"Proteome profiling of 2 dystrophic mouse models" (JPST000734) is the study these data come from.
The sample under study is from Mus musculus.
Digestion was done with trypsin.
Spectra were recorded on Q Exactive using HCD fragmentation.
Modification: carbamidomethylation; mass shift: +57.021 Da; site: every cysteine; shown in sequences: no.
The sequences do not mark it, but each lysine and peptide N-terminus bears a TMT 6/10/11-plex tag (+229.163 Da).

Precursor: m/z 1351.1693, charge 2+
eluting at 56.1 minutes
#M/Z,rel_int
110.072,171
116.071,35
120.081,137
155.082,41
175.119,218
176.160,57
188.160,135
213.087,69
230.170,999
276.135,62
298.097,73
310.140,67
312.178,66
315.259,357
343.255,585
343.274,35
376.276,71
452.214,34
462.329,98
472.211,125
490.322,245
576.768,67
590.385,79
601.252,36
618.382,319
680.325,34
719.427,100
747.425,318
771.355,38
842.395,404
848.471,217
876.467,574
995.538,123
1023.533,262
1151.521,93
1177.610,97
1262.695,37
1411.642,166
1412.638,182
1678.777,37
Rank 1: LFQEEFPGIPYPPDAAVECHR (very strong)
Modified residues: only the fixed ones
Formula: C121[13C]4H182N29[15N]O35S
Calculated monoisotopic mass: 2700.3209 Da
Precursor error: +1.2 ppm
Matched intensity: 93%
Cleavages seen: 15 of 20
Stretches of unproven order: P7-G8, P10-Y11, P12-D14, A16-V17
Fragment assignments:
- H immonium, 110.07
- F immonium, 120.08
- int PG, 155.08
- y1, 175.12
- int PD, 213.09
- intact tag, 230.17
- int FQ, 276.14
- int CH, 298.10
- int PPD, 310.14
- y2, 312.18
- a1, 315.26
- b1, 343.26
- int PPDAA, 452.21
- a2, 462.33
- y3, 472.21
- b2, 490.32
- a3, 590.39
- y4, 601.25
- b3, 618.38
- a4, 719.43
- b4, 747.43
- y6, 771.36
- y7, 842.40
- a5, 848.47
- b5, 876.47
- a6, 995.54
- b6, 1023.53
- y10, 1151.52
- b8, 1177.61
- y12, 1411.64
- y12 13C, 1412.64